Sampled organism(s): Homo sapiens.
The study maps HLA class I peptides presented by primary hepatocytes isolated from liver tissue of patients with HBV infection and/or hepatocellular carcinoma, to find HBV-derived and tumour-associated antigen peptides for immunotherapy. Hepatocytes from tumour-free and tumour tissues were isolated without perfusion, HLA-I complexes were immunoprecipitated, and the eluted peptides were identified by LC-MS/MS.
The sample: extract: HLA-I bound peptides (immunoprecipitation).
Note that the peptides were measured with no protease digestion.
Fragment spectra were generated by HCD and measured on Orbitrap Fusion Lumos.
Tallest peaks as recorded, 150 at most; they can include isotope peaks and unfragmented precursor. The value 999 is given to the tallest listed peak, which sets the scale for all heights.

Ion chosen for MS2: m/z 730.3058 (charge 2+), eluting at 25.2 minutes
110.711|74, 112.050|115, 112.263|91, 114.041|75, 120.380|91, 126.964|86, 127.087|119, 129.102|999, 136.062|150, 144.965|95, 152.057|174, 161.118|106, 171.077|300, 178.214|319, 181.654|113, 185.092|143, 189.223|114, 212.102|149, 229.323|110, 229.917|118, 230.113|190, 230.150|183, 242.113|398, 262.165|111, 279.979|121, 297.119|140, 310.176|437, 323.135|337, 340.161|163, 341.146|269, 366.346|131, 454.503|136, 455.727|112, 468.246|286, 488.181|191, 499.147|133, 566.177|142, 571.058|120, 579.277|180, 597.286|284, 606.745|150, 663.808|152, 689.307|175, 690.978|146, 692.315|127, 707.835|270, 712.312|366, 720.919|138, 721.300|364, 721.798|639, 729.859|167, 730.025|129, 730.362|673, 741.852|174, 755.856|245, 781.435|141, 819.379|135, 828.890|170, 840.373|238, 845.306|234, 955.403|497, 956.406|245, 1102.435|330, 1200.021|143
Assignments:
| m/z | ion |
|---|---|
| 310.176 | y2 +KY |
| 468.246 | y4 +GT |
| 597.286 | y5 +E |
| 712.312 | y6 +D |
| 840.373 | y7 +Q |
| 955.403 | y8 +D |
| 1102.435 | y9 +M(ox) |
| 230.113 | b2 +QT |
| 579.277 | y5-H2O |
| 606.745 | y10-H2O++ |
| 212.102 | b2-H2O |
| 340.161 | b3-H2O |
| 341.146 | b3-NH3 |
| 488.181 | b4-NH3 |
| 845.306 | b7-H2O |
| 721.300 | precursor-H2O++ |
| 721.798 | precursor-NH3++ |
| 956.406 | y8 iso1 |
Peptide call: QTQM(ox)DQDEGTKY
P(correct): 99%
Precursor error: +2.6 ppm; Share of listed intensity explained: 38%; Cleavages seen: 8 of 11; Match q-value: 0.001; Organism: Homo sapiens; Residues the ladder does not order: Q1-T2, G9-T10, K11-Y12